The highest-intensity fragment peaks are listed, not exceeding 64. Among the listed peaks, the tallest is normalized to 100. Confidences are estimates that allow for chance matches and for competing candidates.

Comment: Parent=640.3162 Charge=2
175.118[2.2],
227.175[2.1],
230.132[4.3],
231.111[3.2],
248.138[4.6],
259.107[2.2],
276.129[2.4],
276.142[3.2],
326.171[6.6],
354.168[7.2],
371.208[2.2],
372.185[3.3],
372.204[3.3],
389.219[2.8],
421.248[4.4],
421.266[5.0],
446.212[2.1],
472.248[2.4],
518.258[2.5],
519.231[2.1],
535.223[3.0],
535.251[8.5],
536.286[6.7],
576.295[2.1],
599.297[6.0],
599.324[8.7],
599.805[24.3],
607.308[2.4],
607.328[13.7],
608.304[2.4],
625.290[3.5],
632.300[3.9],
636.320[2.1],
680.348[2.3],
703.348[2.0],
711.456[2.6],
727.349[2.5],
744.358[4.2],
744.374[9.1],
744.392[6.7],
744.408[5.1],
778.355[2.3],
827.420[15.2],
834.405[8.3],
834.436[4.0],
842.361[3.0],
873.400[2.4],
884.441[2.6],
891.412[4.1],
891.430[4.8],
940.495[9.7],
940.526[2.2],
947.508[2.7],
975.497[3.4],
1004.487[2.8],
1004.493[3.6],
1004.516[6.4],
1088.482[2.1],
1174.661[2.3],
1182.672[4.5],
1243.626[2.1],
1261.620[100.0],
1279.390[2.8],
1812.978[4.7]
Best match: QFIM(+15.99)HADFVR (99%)
Calculated monoisotopic mass: 1278.6179 Da | Mass error: -0.1 ppm | Intensity explained: 28% | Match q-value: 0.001 | Residues the ladder does not order: F8-V9
Peak annotations:
y1	175.118
y3	421.248
y4	536.286
y5	607.328
y6	744.374
y7	891.412
y7^2	446.212
y8	1004.493
y9^2	576.295
b2	276.129
b3	389.219
b6	744.358
y6-17	727.349
y7-64	827.420
y7-18	873.400
y8-64	940.495
b2-17	259.107
b3-18	371.208
b3-17	372.185
b4-17	519.231
b6-64	680.348
b7-17	842.361
b9-17	1088.482
a2	248.138

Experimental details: Protease used: trypsin. The instrument in this experiment was Q Exactive HF.